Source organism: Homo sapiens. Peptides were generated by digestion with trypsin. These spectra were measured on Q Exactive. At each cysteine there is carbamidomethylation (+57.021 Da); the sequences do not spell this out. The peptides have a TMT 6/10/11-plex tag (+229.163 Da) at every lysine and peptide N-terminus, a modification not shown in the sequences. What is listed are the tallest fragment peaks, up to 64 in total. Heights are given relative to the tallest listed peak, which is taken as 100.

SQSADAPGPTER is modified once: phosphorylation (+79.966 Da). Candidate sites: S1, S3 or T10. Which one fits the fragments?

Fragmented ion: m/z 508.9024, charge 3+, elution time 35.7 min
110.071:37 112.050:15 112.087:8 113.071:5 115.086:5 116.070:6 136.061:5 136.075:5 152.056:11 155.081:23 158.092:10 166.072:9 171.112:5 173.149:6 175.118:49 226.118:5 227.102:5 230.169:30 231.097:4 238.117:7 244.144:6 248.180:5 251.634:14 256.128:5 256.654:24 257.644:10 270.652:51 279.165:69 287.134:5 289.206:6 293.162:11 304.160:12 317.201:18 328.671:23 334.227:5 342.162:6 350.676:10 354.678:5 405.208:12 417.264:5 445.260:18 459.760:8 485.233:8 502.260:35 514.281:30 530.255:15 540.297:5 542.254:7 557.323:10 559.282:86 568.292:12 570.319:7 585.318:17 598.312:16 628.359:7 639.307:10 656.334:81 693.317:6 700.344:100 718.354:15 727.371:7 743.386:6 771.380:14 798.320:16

The modification is located at S3, i.e. SQS(+79.97)ADAPGPTER. Localization to S3 is in line with b1 at 317.201 and b2 at 445.260; localization to S1 is not. The modification must be on S3, not on T10, to fit y4 at 502.260, y5 at 559.282 and y6 at 656.334.

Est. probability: 99%
Interpreted peaks: 112.087 (imm. R-NH3), 155.081 (int PG), 158.092 (y1-NH3), 175.118 (y1), 226.118 (int APG), 230.169 (cleaved tag), 231.097 (int TE), 238.117 (int GPT-H2O), 251.634 (y4^2), 256.128 (int GPT), 287.134 (y2-NH3), 289.206 (a1), 304.160 (y2), 317.201 (b1), 328.671 (y6^2), 405.208 (y3), 417.264 (a2), 445.260 (b2), 485.233 (y4-NH3), 502.260 (y4), 514.281 (b3-H3PO4), 542.254 (y5-NH3), 559.282 (y5), 585.318 (b4-H3PO4), 639.307 (y6-NH3), 656.334 (y6), 700.344 (b5-H3PO4), 727.371 (y7), 771.380 (b6-H3PO4), 798.320 (b5)